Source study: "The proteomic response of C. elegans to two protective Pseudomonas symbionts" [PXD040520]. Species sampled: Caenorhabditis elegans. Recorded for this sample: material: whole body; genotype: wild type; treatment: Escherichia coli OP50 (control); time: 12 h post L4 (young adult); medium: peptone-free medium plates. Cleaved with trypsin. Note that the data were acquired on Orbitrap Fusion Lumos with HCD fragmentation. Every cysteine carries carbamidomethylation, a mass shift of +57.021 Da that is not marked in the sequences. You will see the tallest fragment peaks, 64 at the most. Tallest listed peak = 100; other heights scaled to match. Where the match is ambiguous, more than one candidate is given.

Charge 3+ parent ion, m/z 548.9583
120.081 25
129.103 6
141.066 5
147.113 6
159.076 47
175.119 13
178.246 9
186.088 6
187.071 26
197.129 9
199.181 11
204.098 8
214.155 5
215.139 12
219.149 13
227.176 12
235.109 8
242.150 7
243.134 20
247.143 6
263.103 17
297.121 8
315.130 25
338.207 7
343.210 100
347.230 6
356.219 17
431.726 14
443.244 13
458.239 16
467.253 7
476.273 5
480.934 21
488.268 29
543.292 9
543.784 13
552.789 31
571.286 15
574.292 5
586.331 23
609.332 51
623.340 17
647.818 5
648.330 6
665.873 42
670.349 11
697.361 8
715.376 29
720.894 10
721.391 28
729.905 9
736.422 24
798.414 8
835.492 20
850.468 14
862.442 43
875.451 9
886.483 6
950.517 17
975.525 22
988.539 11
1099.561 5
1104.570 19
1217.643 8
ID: DAQLLELFEKDPAR
P(correct): 0.99
Also possible: none found
Elemental formula: C73H117N19O24
Calculated mass: 1643.8519 Da
Error: +0.7 ppm
Matched intensity: 70%
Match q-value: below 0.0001
From protein: Glucose-6-phosphate isomerase (gpi-1, Q7K707)
Measured neutral mass: 1643.853 Da
Fragment assignments: 175.119 y(1)+, 343.210 y(3)+, 458.239 y(4)+, 586.331 y(5)+, 715.376 y(6)+, 862.442 y(7)+, 431.726 y(7)++, 975.525 y(8)+, 488.268 y(8)++, 1104.570 y(9)+, 552.789 y(9)++, 1217.643 y(10)+, 609.332 y(10)++, 665.873 y(11)++, 729.905 y(12)++, 187.071 b(2)+, 315.130 b(3)+, 670.349 b(6)+, 697.361 y(6)-H2O+, 543.784 y(9)-H2O++, 720.894 y(12)-H2O++, 721.391 y(12)-NH3++, 297.121 b(3)-H2O+, 159.076 a(2)+, 199.181 int(LL-CO), 214.155 int(QL-CO), 215.139 int(LE-CO), 227.176 int(LL), 242.150 int(QL), 243.134 int(LE), 338.207 int(LLE-H2O), 356.219 int(LLE), 120.081 F immonium